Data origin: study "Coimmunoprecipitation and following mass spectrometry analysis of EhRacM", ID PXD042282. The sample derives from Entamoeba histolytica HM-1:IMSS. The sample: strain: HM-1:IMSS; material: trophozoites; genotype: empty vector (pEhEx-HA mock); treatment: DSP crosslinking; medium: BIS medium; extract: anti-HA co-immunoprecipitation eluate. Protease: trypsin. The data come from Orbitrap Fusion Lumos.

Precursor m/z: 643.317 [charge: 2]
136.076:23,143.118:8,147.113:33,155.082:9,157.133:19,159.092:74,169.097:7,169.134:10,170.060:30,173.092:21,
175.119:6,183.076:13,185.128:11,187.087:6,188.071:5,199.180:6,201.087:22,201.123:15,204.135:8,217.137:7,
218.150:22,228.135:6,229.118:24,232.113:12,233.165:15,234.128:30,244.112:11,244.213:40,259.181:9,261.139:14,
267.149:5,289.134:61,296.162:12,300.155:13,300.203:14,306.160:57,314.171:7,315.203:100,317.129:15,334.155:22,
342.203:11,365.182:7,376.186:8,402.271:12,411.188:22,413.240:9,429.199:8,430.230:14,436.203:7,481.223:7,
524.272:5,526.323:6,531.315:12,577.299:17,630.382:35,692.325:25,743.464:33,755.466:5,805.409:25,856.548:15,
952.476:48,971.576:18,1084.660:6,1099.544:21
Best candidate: WFFIDFDPAK, probability 0.99
Calculated mass: 1284.6179 Da
Matched intensity: 41%
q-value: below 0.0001
Protein match: Protein kinase domain containing protein (EHI_119930, C4M987)
Protein positions: 154-163
Organism: Entamoeba histolytica
Precursor neutral mass: 1284.619 Da
Identified fragments:
147.113,y(1)
159.092,imm. W
201.123,y(2)-NH3
218.150,y(2)
306.160,a(2)
315.203,y(3)
334.155,b(2)
376.186,internal-FID
430.230,y(4)
481.223,b(3)
577.299,y(5)
692.325,y(6)
805.409,y(7)
952.476,y(8)
1099.544,y(9)